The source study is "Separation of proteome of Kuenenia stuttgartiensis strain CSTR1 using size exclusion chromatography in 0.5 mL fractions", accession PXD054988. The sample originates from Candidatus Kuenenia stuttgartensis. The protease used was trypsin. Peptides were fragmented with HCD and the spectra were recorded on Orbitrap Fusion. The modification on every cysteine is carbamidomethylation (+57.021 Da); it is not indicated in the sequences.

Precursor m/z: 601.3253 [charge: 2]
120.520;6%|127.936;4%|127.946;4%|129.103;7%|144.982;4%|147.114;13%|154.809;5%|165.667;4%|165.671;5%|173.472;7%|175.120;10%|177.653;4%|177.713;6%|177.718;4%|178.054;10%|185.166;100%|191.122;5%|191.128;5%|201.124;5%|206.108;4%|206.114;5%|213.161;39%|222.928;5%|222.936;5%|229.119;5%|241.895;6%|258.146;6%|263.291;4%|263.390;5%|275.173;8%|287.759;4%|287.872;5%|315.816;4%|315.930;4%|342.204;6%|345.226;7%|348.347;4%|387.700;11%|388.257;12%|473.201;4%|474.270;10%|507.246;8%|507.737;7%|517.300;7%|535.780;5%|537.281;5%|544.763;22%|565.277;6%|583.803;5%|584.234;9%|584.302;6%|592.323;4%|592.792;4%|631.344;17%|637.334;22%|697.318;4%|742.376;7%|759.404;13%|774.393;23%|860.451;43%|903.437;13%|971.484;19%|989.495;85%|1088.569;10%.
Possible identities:
#1 LVETQNELQK (99%)
Chemical formula: C51H88N14O19 | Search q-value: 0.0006 | Observed mass: 1200.636 Da | Termini: one end was not made by the enzyme | Order not fixed by the main ion series: none
Peak assignments: 129.10 (y1-H2O) | 147.11 (y1) | 185.17 (a2) | 201.12 (VE-CO internal) | 213.16 (b2) | 229.12 (VE internal) | 258.15 (y2-NH3) | 275.17 (y2) | 342.20 (b3) | 388.26 (y3) | 473.20 (ETQN internal) | 517.30 (y4) | 535.78 (y9-H2O 2+) | 592.32 (p-H2O 2+) | 631.34 (y5) | 742.38 (y6-NH3) | 759.40 (y6) | 860.45 (y7) | 971.48 (y8-H2O) | 989.50 (y8) | 1088.57 (y9)